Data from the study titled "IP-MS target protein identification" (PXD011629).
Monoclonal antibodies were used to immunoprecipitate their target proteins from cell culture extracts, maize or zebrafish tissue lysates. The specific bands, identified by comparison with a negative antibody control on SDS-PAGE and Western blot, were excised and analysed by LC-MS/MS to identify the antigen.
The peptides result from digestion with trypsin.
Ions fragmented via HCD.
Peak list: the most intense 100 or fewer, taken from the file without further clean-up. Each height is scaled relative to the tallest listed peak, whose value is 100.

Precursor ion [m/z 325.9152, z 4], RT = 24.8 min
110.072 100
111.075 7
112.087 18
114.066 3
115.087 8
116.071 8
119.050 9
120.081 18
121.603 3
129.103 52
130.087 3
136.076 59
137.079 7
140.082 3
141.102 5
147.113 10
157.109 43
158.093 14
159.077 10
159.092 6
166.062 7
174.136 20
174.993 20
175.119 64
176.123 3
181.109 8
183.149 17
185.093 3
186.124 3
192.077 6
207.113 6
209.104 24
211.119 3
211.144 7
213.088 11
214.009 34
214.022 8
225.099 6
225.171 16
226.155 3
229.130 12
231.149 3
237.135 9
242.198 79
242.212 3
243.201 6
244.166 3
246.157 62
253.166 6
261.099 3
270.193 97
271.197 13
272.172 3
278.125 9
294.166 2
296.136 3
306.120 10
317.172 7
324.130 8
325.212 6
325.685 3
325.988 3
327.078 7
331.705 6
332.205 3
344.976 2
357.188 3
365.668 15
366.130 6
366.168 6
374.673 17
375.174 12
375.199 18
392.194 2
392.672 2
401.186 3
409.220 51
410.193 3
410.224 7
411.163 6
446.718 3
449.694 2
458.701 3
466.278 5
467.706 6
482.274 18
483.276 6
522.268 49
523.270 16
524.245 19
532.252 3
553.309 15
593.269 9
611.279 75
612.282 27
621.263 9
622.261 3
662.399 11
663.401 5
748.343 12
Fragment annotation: 110.072 -> imm. H, 111.075 -> imm. H 13C, 112.087 -> imm. R-NH3, 136.076 -> imm. Y, 137.079 -> imm. Y 13C, 157.109 -> y1-H2O, 158.093 -> y1-NH3, 175.119 -> y1, 176.123 -> y1 13C, 181.109 -> internal-AH-CO, 183.149 -> internal-LP-CO, 185.093 -> internal-PD-CO, 209.104 -> internal-AH, 211.144 -> internal-LP, 213.088 -> internal-PD, 225.099 -> internal-HS, 229.130 -> y2-NH3, 242.198 -> a2, 243.201 -> a2 13C, 246.157 -> y2, 253.166 -> b2-NH3, 270.193 -> b2, 271.197 -> b2 13C, 278.125 -> internal-AHS-H2O, 296.136 -> internal-AHS, 324.130 -> internal-DAH, 365.668 -> y6-H2O 2+, 366.130 -> internal-SDY, 366.168 -> y6-H2O 2+ 13C, 374.673 -> y6 2+, 375.174 -> y6 2+ 13C, 392.194 -> y3-NH3, 401.186 -> y7-H2O 2+, 409.220 -> y3, 410.193 -> y7 2+, 410.224 -> y3 13C, 411.163 -> internal-DAHS, 446.718 -> b8 2+, 458.701 -> y8-H2O 2+, 467.706 -> y8 2+, 482.274 -> b4, 483.276 -> b4 13C, 524.245 -> y4, 553.309 -> b5, 593.269 -> y5-H2O, 611.279 -> y5, 612.282 -> y5 13C, 748.343 -> y6
Top candidate: RLPDAHSDYAR
Assignment confidence: secure, 99%
Modifications: none
Calculated mass: 1299.6320 Da
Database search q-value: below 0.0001
Precursor neutral mass: 1299.632 Da
Residues the ladder does not order: R1-L2